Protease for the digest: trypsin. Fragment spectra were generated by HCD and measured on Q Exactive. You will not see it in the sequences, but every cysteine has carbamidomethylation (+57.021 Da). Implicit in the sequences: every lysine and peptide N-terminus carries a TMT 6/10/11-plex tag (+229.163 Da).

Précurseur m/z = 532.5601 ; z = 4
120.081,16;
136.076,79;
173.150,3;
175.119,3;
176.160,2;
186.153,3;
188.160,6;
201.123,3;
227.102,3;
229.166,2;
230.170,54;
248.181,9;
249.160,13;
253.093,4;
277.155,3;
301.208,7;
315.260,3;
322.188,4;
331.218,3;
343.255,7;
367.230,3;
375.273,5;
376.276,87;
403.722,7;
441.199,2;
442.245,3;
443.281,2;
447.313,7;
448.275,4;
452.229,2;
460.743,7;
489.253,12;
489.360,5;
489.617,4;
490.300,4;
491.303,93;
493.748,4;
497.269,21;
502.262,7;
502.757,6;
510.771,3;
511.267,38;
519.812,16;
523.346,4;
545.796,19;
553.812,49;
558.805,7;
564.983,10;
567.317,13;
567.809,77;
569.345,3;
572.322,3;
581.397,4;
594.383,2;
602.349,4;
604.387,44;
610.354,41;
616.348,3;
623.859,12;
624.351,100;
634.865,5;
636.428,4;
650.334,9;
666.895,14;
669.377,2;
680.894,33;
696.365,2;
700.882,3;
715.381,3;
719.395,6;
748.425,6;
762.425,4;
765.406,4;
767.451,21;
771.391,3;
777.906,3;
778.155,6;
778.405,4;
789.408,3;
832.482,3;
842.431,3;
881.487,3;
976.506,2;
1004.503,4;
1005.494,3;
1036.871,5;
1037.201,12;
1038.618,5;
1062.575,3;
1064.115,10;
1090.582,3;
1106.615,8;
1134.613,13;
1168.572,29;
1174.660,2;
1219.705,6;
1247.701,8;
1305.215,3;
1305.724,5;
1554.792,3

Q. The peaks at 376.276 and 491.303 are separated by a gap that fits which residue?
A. Here the gap is 115.027, a match for aspartate (D) with its residue mass of 115.027.

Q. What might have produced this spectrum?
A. AFSDRNTLIIYLDK
Confidence: secure

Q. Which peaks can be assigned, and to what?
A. 376.276 y1 | 491.303 y2 | 604.387 y3 | 767.451 y4 | 301.208 b1 | 448.275 b2 | 650.334 b4 | 403.722 b5^2 | 460.743 b6^2 | 511.267 b7^2 | 1134.613 b8 | 567.809 b8^2 | 1247.701 b9 | 624.351 b9^2 | 680.894 b10^2 | 762.425 b11^2 | 789.408 b5-NH3 | 452.229 b6-NH3^2 | 1004.503 b7-NH3 | 502.262 b7-H2O^2 | 502.757 b7-NH3^2 | 558.805 b8-H2O^2 | 1106.615 a8 | 1219.705 a9 | 1064.115 precursor^2 | 249.160 internal IY-CO | 277.155 internal IY | 120.081 imm(F) | 136.076 imm(Y) | 230.170 intact tag

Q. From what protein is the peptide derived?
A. Complement C3 (C3, P01024), residues 1437 to 1450.

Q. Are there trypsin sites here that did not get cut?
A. The number of missed sites is 1: after R5.